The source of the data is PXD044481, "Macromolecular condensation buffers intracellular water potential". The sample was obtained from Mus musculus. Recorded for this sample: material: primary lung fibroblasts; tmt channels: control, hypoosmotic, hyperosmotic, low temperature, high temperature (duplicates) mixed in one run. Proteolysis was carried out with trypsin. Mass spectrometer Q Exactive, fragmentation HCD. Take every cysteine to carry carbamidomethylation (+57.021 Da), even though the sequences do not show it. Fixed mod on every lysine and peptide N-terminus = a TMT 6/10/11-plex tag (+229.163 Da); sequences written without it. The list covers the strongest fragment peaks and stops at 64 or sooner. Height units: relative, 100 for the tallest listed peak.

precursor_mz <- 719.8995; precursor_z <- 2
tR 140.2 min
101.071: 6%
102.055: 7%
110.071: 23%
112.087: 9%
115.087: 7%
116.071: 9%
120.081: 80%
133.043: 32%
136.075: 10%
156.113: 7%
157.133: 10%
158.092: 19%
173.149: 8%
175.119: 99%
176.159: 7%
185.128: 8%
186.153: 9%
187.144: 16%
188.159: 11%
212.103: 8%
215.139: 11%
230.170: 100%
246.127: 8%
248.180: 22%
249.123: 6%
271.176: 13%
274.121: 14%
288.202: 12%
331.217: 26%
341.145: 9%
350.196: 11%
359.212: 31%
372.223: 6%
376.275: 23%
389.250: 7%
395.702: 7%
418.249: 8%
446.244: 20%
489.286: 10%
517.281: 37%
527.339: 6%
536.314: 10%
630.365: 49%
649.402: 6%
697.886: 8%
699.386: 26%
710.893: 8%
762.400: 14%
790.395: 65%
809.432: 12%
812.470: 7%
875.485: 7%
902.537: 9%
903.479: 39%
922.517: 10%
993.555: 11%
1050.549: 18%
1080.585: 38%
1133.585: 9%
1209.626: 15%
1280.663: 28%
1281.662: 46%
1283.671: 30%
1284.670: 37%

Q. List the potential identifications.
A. ESALCLFTLR
ID confidence: near certain, 99%

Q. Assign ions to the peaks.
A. 230.17 is whole tag, 175.12 is y1, 120.08 is imm(F), 790.40 is b5, 630.37 is b4, 903.48 is b6, 1080.59 is y9, 517.28 is b3, 133.04 is imm(C(cam)), 359.21 is b1, 331.22 is a1, 446.24 is b2, 158.09 is y1-NH3, 1050.55 is b7, 187.14 is int. TL-CO, 762.40 is a5, 274.12 is int. LC, 271.18 is y2-NH3, 288.20 is y2, 809.43 is y6, 215.14 is int. TL, 993.56 is y8, 157.13 is int. AL-CO, 536.31 is y4, 922.52 is y7, 489.29 is a3, 1133.59 is b8-H2O, 112.09 is imm(R-NH3), 710.89 is precursor-H2O^2, 418.25 is a2, 246.13 is int. LC-CO, 185.13 is int. AL, 102.06 is imm(E), 875.49 is a6, 389.25 is y3, 249.12 is int. FT, 649.40 is y5, 372.22 is y3-NH3

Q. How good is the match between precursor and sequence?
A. The deviation from the calculated m/z of 719.8999 is -0.6 ppm.

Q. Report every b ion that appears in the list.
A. b1, b2, b3, b4, b5, b6 and b7.

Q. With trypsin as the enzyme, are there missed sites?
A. No site was missed.

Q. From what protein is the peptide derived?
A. Plexin-A1 (Plxna1, P70206), residues 352 to 361.